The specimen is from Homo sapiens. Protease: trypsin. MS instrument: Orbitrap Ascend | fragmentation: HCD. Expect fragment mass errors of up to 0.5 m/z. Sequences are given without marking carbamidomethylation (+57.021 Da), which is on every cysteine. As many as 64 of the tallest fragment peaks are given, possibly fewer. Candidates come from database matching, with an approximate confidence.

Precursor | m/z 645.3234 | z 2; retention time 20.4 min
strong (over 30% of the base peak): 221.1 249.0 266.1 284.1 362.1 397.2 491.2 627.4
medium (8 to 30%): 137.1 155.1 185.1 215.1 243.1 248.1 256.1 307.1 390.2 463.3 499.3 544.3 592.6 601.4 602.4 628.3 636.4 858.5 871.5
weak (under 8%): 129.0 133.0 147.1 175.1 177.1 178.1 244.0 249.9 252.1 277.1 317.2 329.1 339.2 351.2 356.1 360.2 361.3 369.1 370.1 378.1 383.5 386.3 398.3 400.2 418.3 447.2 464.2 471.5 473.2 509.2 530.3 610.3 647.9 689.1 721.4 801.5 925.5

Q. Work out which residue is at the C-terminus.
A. Lysine (K)

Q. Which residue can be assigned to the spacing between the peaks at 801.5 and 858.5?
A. The match is glycine (G): gap 57.0, residue mass 57.0.

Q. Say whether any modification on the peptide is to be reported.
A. Yes. To be listed: a heavy SILAC label on K14.

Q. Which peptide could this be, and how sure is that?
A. SSSGLGSSGSLSQK[+8.0142]
Certainty: 0.99
Competing matches: none found

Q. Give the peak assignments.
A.
627.4 y6+
155.1 y1+
137.1 y1-H2O+
628.3 y6+ isotope
858.5 y9+
636.4 parent-H2O++
801.5 y8+
370.1 y3+
175.1 b2+
147.1 a2+
610.3 y6-NH3+